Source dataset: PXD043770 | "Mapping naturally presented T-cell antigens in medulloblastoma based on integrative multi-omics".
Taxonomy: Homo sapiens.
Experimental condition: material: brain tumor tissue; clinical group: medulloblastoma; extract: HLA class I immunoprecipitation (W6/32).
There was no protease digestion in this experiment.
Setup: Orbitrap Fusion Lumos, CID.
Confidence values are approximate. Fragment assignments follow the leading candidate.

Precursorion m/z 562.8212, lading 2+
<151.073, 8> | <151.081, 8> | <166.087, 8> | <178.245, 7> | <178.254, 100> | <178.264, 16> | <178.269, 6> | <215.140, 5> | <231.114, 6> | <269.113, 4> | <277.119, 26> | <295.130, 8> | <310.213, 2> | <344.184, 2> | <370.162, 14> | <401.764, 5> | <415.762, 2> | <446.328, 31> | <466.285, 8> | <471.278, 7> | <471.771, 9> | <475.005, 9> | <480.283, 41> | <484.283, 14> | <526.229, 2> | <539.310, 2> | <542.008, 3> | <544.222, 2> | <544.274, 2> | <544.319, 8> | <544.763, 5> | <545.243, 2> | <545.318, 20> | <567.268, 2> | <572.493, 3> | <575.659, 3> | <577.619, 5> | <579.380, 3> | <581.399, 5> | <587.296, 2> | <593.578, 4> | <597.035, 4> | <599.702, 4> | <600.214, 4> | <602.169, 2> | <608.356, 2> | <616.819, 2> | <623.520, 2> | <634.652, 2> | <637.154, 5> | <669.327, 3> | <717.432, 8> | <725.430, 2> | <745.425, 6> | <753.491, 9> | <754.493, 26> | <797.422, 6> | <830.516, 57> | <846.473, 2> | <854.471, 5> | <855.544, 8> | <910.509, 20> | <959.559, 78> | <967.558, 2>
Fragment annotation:
- y1, 166.087
- y2, 295.130
- y5, 669.327
- y6, 797.422
- y7, 910.509
- b2, 215.140
- b6, 717.432
- b7, 830.516
- b7++, 415.762
- b8, 959.559
- b8++, 480.283
- y2-H2O, 277.119
- b3-H2O, 310.213
- b8-H2O++, 471.278
- b8-NH3++, 471.771
Leading candidate: LTIKNFLEF
Match confidence: high
Molecular formula: C55H85N11O14
Theoretical neutral mass: 1123.6277 Da
Share of listed intensity explained: 41%
Bond coverage: 6 of 8
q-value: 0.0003
Source protein: Calcium uptake protein 1, mitochondrial (MICU1, Q9BPX6)
Location: 291-299